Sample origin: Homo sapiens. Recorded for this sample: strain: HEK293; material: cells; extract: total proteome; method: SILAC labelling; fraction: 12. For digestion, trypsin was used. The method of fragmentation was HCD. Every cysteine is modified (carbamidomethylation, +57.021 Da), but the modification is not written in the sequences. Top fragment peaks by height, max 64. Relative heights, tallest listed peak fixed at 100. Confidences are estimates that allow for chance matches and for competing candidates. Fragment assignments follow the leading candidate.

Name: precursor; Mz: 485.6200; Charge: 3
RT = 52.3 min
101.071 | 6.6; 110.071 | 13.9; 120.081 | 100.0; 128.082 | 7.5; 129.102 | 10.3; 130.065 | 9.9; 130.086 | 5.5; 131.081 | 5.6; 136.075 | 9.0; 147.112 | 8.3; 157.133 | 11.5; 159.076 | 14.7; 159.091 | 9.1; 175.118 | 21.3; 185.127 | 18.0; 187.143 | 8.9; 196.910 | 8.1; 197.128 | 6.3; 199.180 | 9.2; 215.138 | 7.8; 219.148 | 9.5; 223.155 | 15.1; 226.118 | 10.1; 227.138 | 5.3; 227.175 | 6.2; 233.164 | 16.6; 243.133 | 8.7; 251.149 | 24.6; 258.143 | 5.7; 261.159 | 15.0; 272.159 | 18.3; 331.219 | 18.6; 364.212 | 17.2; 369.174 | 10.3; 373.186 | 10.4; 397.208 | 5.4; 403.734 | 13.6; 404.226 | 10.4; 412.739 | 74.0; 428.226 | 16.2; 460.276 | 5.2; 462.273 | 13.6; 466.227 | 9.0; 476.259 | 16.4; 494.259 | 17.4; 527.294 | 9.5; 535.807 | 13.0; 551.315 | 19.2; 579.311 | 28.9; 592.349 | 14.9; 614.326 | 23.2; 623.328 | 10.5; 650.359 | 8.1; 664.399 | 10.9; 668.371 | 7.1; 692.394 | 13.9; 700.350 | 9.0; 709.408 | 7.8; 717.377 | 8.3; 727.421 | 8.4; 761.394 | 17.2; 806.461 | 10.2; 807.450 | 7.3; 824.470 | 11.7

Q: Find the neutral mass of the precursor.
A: Result 1453.838 Da; calc: (m/z − 1.00728) × 3.

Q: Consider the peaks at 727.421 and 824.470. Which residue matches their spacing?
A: Gap of 97.049 observed, consistent with residue mass 97.053 for proline (P).

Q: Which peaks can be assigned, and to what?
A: F immonium (120.08), a2 (131.08), AI-CO internal (157.13), b2 (159.08), y1 (175.12), AI internal (185.13), VP internal (197.13), LL-CO internal (199.18), LL internal (227.18), LF-CO internal (233.16), LF internal (261.16), b3 (272.16), y2 (331.22), y6++ (364.21), PAID internal (397.21), y7-H2O++ (403.73), y7-NH3++ (404.23), y7++ (412.74), y8++ (462.27), PPAID internal (494.26), y9-NH3++ (527.29), y9++ (535.81), y10++ (592.35), PPAIDR internal (650.36), y6-H2O (709.41), y6 (727.42), y7-H2O (806.46), y7-NH3 (807.45), y7 (824.47)

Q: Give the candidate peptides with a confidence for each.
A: TGLLFVPPAIDRR (0.99)

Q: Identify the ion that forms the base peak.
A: The ion at m/z 120.081 is F immonium, corresponding to the immonium ion of phenylalanine.

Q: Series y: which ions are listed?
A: y1, y2, y6, y7, y8, y9 and y10.

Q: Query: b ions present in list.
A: b2 and b3.